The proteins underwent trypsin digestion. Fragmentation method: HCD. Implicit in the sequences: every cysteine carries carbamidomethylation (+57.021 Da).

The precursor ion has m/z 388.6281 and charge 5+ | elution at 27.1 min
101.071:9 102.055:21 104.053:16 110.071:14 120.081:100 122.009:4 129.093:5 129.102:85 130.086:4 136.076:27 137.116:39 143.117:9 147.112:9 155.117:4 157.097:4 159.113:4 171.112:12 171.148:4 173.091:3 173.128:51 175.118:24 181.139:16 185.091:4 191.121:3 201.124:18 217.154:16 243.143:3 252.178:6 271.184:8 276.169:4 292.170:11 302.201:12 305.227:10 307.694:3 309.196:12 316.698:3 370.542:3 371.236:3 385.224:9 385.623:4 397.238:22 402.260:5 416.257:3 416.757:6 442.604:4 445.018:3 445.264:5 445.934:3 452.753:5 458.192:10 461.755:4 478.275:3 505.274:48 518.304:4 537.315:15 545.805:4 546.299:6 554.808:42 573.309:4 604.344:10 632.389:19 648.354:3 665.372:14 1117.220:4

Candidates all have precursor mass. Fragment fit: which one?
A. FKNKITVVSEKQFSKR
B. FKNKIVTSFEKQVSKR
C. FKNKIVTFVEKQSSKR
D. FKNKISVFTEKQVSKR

A, i.e. FKNKITVVSEKQFSKR. b and y ions matched: 12 for A, 8 for B, 6 for C and 6 for D.

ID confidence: 0.99
Fragment ions: 101.071 (Imm-Q), 102.055 (Imm-E), 120.081 (Imm-F), 175.118 (y1), 276.169 (b2), 385.224 (prec-NH3⁵⁺), 397.238 (y6²⁺), 416.257 (b7²⁺), 452.753 (y7-H2O²⁺), 461.755 (y7²⁺), 505.274 (y8²⁺), 518.304 (b4), 537.315 (y4), 545.805 (y9-H2O²⁺), 546.299 (b14³⁺), 554.808 (y9²⁺), 604.344 (y10²⁺), 648.354 (y5-NH3), 665.372 (y5)